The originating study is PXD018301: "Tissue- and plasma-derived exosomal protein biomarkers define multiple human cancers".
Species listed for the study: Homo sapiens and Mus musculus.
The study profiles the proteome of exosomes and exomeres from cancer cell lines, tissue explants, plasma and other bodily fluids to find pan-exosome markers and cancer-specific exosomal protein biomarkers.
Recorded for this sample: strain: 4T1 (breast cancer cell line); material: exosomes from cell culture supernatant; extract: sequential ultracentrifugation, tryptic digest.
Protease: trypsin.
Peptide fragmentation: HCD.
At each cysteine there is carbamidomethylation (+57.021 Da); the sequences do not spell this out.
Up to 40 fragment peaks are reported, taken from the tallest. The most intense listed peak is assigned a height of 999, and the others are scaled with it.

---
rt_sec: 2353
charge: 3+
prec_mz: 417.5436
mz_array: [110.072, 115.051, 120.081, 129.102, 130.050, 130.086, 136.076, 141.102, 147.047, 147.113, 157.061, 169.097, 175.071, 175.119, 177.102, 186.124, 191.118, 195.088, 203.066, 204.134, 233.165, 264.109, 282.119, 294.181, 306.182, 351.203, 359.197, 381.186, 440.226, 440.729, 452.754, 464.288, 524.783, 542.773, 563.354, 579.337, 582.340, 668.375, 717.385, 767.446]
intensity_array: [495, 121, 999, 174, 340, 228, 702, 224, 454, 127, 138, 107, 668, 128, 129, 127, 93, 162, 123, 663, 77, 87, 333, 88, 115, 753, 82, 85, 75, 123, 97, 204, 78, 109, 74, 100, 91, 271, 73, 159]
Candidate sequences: no confident match